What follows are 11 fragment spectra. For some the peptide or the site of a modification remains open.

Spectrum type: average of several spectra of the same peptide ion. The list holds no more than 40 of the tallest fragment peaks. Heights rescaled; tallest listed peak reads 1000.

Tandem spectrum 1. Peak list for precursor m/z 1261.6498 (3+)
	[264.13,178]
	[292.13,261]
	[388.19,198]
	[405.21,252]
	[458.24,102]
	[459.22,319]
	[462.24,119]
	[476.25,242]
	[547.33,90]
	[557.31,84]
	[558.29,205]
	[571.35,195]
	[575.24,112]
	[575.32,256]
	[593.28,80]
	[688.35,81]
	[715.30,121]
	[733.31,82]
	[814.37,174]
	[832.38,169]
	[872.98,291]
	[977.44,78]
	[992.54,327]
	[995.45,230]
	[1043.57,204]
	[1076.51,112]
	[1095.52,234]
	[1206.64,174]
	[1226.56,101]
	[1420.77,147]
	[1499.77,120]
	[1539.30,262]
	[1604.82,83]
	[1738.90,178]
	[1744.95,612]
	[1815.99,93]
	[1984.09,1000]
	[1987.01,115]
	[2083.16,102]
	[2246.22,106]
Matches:
1. QYIAVMPGEYQGTVYVPAAPGGITLYGTGEKPIDVK: 0.90
PTMs: none
Formula: C174H268N40O52S
Theoretical neutral mass: 3781.9277 Da
Share of listed intensity explained: 76%
From protein: Putative acyl-CoA thioester hydrolase YbhC (ybhC, P46130)
Explained peaks: 1984.09: y20, 1744.95: y17, 992.54: y20++, 459.22: b4-NH3, 872.98: y17++, 1539.30: y30++, 292.13: b2, 575.32: b5, 405.21: b3, 476.25: b4, 558.29: b5-NH3, 1043.57: y10, 388.19: b3-NH3, 571.35: y5, 264.13: a2, 1206.64: y11, 1420.77: y13, 575.24: int. PGEYQ, 2246.22: y22, 458.24: b4-H2O, 2083.16: y21, 1815.99: y18, 547.33: a5, 557.31: b5-H2O, 1604.82: y31++, 688.35: b6-H2O

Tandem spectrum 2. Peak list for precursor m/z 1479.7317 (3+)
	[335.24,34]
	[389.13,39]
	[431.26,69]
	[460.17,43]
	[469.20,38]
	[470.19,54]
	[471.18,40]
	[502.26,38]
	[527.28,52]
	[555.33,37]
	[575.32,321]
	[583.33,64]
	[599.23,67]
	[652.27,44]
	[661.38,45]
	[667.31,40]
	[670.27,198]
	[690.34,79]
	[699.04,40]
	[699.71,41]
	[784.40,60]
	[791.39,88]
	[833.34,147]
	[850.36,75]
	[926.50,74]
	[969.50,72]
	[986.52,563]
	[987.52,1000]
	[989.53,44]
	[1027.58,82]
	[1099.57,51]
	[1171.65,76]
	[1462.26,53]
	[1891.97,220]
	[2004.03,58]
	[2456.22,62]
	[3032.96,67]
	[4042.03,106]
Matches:
1. Q[Gln->pyro-Glu]VSGDEAYLEAAPLAELHAPAGM[Oxidation]ILPVTSGDYAIPVTN[Deamidated]GSGAVGK: 0.90
PTMs: cyclisation to pyroglutamate on Q1, oxidation on M23 and deamidation on N38
Formula: C196H306N48O67S
Theoretical neutral mass: 4436.1734 Da
Share of listed intensity explained: 55%
From protein: Outer membrane protein assembly factor BamC (bamC, P0A903)
Explained peaks: 987.52: y11, 575.32: y7, 670.27: b7, 833.34: b8, 791.39: y9, 690.34: y8, 1171.65: y13, 969.50: y11-H2O, 431.26: y5, 599.23: b6, 2004.03: y21, 470.19: b5, 661.38: int. PLAELH, 652.27: b7-H2O, 389.13: int. SGDE

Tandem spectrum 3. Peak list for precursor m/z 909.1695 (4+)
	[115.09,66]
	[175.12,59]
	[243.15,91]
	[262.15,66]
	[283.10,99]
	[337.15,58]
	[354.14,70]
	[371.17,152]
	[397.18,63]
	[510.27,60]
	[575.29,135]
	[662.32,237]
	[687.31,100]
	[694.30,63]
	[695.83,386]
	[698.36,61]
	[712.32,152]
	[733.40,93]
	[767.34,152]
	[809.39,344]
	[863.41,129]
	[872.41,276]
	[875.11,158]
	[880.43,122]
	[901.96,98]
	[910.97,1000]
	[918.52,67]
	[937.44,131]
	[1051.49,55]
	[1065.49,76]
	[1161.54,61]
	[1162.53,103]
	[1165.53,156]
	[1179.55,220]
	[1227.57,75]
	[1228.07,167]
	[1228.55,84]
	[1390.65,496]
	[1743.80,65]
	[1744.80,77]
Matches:
1. QGGGAPAGGN[Deamidated]IGGGQPQGGWGQPQQPQGGNQFSGGAQSR: 0.40
2. QGGGAPAGGNIGGGQPQGGWGQ[Deamidated]PQQPQGGNQFSGGAQSR: 0.20
3. QGGGAPAGGNIGGGQPQ[Deamidated]GGWGQPQQPQGGNQFSGGAQSR: 0.20
From protein: Single-stranded DNA-binding protein (ssb, P0AGE0)
Explained peaks (top candidate): 1390.65: y14, 695.83: y14++, 809.39: y8, 872.41: y17++, 662.32: y7, 1228.07: y24++ iso1, 1165.53: y12, 371.17: b5, 575.29: y6, 937.44: y9, 863.41: b11-H2O, 1162.53: b15-H2O, 687.31: y14-NH3++, 283.10: b4-NH3, 1228.55: y24++ iso2, 1227.57: y24++, 354.14: b5-NH3, 262.15: y2, 175.12: y1, 1051.49: y10

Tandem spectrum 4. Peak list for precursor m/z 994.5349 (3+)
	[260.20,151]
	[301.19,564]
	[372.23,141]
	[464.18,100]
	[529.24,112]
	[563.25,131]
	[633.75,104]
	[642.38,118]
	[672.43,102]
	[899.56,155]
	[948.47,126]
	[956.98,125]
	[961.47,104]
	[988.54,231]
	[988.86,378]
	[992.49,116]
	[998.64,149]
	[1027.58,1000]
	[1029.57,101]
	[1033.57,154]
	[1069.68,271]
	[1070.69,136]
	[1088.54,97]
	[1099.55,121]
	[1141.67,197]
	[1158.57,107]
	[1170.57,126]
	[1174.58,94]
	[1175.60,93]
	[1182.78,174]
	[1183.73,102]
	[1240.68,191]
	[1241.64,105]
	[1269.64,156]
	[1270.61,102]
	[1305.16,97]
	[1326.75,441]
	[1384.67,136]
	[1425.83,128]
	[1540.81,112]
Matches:
1. QQSN[Deamidated]DRAQQIVDATDKLAVNIGLEILK: 0.99
PTMs: deamidation on N4
Formula: C127H217N37O45
Theoretical neutral mass: 2980.5829 Da
Share of listed intensity explained: 46%
From protein: Transaldolase B (talB, P0A870)
Explained peaks: 988.86: p-NH3+++, 1069.68: y10, 988.54: p-H2O+++, 1240.68: b23++, 1182.78: y11, 1269.64: b11, 899.56: y8, 260.20: y2, 998.64: y9, 1384.67: b12, 1070.69: y10 iso1, 1425.83: y13, 1170.57: b10, 948.47: b17-NH3++, 956.98: b17++, 992.49: b18++, 529.24: b9++, 1241.64: a11, 672.43: y6, 1305.16: b24++, 1175.60: b22-NH3++

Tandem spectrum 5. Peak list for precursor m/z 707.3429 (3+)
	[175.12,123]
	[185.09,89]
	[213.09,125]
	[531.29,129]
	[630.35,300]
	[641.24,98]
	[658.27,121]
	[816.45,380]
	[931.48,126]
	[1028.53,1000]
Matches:
1. QAN[Deamidated]DLDYASLPDSVVEQVR: 0.90
PTMs: deamidation on N3
Formula: C90H142N24O35
Theoretical neutral mass: 2119.0069 Da
Share of listed intensity explained: 100%
From protein: Phosphate-binding protein PstS (pstS, P0AG82)
Explained peaks: 1028.53: y9, 816.45: y7, 630.35: y5, 531.29: y4, 931.48: y8, 213.09: int. PD, 175.12: y1, 658.27: b6, 641.24: b6-NH3, 185.09: int. PD-CO

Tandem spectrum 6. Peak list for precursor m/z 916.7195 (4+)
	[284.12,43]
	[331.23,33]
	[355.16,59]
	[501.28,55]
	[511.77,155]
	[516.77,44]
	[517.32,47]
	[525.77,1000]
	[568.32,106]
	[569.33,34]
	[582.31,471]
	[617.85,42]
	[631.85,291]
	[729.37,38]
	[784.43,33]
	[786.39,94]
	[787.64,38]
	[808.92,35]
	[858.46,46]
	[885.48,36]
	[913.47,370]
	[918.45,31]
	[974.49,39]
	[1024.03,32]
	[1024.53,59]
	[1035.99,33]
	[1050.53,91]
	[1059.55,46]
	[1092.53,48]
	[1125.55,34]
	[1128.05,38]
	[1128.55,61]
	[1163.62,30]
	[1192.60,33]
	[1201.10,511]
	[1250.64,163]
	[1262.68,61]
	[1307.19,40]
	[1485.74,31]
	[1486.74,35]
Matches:
1. RAEIVAGSEHIVPADAVIMAFGFRPHN[Deamidated]MEWLAK: 0.90
PTMs: deamidation on N27
Formula: C166H255N45O45S2
Theoretical neutral mass: 3662.8490 Da
Share of listed intensity explained: 62%
From protein: Glutamate synthase [NADPH] small chain (gltD, P09832)
Explained peaks: 525.77: b10++, 582.31: b11++, 913.47: b9, 631.85: b12++, 1050.53: b10, 1262.68: b12, 355.16: int. PADA, 517.32: y4, 858.46: b17++, 516.77: b10-H2O++, 284.12: int. PAD, 885.48: a9, 808.92: b16++, 1486.74: y12, 1192.60: y21-H2O++, 331.23: y3, 784.43: b8, 918.45: y15++, 1163.62: b11

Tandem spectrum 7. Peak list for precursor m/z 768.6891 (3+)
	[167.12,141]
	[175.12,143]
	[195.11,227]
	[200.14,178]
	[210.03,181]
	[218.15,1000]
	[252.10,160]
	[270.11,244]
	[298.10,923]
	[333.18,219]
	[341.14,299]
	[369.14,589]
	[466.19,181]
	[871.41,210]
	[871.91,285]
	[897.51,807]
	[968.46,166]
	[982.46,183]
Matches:
1. Q[Gln->pyro-Glu]DAAPPPPHAIEDGYRGTDDAK: 0.90
PTMs: cyclisation to pyroglutamate on Q1
Formula: C99H146N28O36
Theoretical neutral mass: 2303.0455 Da
Share of listed intensity explained: 79%
From protein: Uncharacterized protein YdeI (ydeI, P31130)
Explained peaks: 218.15: y2, 298.10: b3, 369.14: b4, 341.14: a4, 871.91: y16++ iso1, 270.11: a3, 195.11: int. PP, 333.18: y3, 871.41: y16++, 982.46: y9, 466.19: b5, 200.14: y2-H2O, 968.46: y18++, 167.12: int. PP-CO

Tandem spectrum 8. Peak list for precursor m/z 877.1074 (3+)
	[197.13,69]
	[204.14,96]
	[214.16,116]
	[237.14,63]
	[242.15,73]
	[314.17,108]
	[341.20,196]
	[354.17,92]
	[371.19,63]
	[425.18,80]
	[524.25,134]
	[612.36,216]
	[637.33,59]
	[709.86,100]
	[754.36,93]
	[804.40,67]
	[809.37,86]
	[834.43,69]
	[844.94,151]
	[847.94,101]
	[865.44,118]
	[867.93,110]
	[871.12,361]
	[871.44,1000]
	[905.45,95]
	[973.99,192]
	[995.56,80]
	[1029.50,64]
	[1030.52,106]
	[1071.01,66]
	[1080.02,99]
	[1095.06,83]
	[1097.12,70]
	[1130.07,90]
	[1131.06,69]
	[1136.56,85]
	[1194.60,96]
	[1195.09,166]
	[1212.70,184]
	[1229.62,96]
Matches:
1. QLEAQLHDANERNDGQAIATIHGK: 0.90
PTMs: none
Formula: C109H177N37O39
Theoretical neutral mass: 2628.3004 Da
Share of listed intensity explained: 58%
Explained peaks: 871.44: p-NH3+++, 341.20: y3, 973.99: y18++, 1195.09: y22++ iso1, 214.16: a2, 314.17: int. LEA, 1030.52: y19++, 847.94: y16++, 1080.02: b20-NH3++, 204.14: y2, 1194.60: y22++, 905.45: y17++, 354.17: b3-NH3, 1130.07: y21++, 809.37: b14-NH3++, 1136.56: b21-NH3++, 995.56: y10, 242.15: b2, 834.43: y23+++, 1029.50: b19-NH3++, 371.19: b3

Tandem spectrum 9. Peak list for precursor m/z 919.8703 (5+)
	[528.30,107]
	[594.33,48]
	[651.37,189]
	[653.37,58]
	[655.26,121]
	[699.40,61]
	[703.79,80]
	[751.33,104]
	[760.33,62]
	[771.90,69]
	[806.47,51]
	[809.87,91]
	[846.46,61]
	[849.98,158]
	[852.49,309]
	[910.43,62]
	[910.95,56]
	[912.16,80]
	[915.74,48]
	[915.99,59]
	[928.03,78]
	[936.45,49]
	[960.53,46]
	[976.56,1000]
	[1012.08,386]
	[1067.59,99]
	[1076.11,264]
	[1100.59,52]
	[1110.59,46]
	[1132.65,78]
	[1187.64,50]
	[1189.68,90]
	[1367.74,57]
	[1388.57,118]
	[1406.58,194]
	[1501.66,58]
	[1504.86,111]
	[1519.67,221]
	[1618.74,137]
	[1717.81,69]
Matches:
1. Q[Gln->pyro-Glu]EPTDTPVSHDDTIVVTAAEQNLQAPGVSTITADEIRKNPVVR: 0.90
PTMs: cyclisation to pyroglutamate on Q1
Formula: C196H320N56O71
Theoretical neutral mass: 4594.3151 Da
Share of listed intensity explained: 74%
Explained peaks: 976.56: y18++, 1012.08: y19++, 1076.11: y20++, 1519.67: b14, 1406.58: b13, 651.37: y18+++, 849.98: y15++, 1618.74: b15, 655.26: b6, 1388.57: b13-H2O, 751.33: b14-H2O++, 1067.59: y20-NH3++, 809.87: b15++, 1189.68: y22++, 703.79: b13++, 928.03: y17++, 1132.65: y21++, 1717.81: b16, 760.33: b14++, 699.40: y12++, 1501.66: b14-H2O, 806.47: y14++, 936.45: b18-H2O++

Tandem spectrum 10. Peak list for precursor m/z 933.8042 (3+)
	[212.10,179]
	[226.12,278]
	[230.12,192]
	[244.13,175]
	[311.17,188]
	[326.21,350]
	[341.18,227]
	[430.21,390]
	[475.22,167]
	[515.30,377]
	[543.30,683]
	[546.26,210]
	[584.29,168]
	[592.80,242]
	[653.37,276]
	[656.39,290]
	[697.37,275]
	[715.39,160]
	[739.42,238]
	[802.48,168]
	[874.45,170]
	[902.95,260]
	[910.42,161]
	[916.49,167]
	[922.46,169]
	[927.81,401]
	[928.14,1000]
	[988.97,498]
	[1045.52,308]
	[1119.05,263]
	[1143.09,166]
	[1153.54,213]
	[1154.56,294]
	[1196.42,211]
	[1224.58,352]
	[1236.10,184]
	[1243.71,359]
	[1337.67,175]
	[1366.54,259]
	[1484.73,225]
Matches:
1. QGSNKSSILDATIFLADKNDFAAMNK: 0.90
PTMs: none
Formula: C121H195N33O41S
Theoretical neutral mass: 2798.3909 Da
Share of listed intensity explained: 31%
From protein: RutC family protein YoaB (yoaB, P0AEB7)
Explained peaks: 928.14: p-NH3+++, 927.81: p-H2O+++, 1224.58: y11, 1154.56: y10 iso1, 592.80: b12-H2O++, 1484.73: y13, 1153.54: y10, 1337.67: y12, 244.13: y2-NH3, 1143.09: y21++, 910.42: y8

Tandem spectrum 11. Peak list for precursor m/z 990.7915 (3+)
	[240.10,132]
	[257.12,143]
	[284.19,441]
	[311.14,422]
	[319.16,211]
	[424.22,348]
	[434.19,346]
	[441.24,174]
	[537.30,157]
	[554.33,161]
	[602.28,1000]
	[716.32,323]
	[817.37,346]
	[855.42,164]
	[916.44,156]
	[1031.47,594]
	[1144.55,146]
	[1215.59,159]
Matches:
1. QQALIN[Deamidated]GEWLDANN[Deamidated]GEAIDVTNPAN[Deamidated]GDK: 0.70
2. QQALIN[Deamidated]GEWLDAN[Deamidated]NGEAIDVTNPAN[Deamidated]GDK: 0.15
From protein: Succinate-semialdehyde dehydrogenase [NADP(+)] GabD (gabD, P25526)
Explained peaks (top candidate): 602.28: y6, 1031.47: y10, 311.14: b3-NH3, 424.22: b4-NH3, 817.37: y8, 434.19: y4, 716.32: y7, 319.16: y3, 441.24: b4, 855.42: b8, 554.33: b5, 1215.59: y12, 537.30: b5-NH3, 916.44: y9, 1144.55: y11, 257.12: b2, 240.10: b2-NH3

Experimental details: Sample from Escherichia coli. The peptide ions were fragmented by HCD.